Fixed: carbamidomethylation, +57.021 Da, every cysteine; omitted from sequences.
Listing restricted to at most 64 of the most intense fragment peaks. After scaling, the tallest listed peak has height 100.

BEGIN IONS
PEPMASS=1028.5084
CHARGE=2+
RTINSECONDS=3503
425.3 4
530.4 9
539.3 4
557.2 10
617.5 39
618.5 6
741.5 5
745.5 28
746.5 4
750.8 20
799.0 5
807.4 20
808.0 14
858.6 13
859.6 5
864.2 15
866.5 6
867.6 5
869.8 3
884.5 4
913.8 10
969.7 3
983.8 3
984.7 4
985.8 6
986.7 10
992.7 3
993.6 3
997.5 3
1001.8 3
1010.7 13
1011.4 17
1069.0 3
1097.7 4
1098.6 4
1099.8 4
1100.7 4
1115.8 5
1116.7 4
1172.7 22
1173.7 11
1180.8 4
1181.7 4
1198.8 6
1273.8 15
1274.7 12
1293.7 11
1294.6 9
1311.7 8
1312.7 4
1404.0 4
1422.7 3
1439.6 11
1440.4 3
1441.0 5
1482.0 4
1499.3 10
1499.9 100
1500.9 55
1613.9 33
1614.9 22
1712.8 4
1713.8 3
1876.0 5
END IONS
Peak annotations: 530.4 y3 +WYR[+6.0201], 617.5 y4 +S, 745.5 y5 +Q, 858.6 y6 +I, 986.7 y7 +Q, 1115.8 y8 +E, 1172.7 y9 +G, 1273.8 y10 +T, 1499.9 y12 +PE, 750.8 y12²⁺, 1613.9 y13 +N, 807.4 y13²⁺, 864.2 y14²⁺ +I, 913.8 y15²⁺ +V, 557.2 b5, 884.5 b8 +PET, 1198.8 b11 +GEQ, 1311.7 b12 +I, 1439.6 b13 +Q, 1712.8 b15 +SW, 1876.0 b16 +Y, 969.7 y7-NH3, 1097.7 y8-H2O, 1098.6 y8-NH3, 1482.0 y12-H2O, 425.3 b4-H2O, 539.3 b5-H2O, 866.5 b8-H2O, 1180.8 b11-H2O, 1181.7 b11-NH3, 1293.7 b12-H2O, 1422.7 b13-NH3, 618.5 y4 isotope, 746.5 y5 isotope, 859.6 y6 isotope, 1099.8 y8-NH3 isotope, 1116.7 y8 isotope, 1173.7 y9 isotope, 1274.7 y10 isotope, 1294.6 b12-H2O isotope, 1312.7 b12 isotope, 1500.9 y12 isotope, 1614.9 y13 isotope, 1713.8 b15 isotope
Proposed peptides: {"ETVINPETGEQIQSWYR[+6.0201]": "very high"}
Mods: a heavy SILAC label on R17 | Intensity explained: 83% | Cleavages seen: 14 of 16 | Species: Mus musculus | Precursor neutral mass: 2055.002 Da

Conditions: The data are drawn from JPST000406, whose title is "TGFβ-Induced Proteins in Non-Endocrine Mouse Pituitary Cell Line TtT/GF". The analysed material came from Mus musculus. Experimental condition: strain: TtT/GF; material: cultured cells; silac mix: vehicle (light) and TGFβ (heavy); fraction: fraction 2. Enzymatic digestion was performed using trypsin. Acquisition instrument: LTQ Orbitrap. Fragment m/z values are accurate only to about 0.5.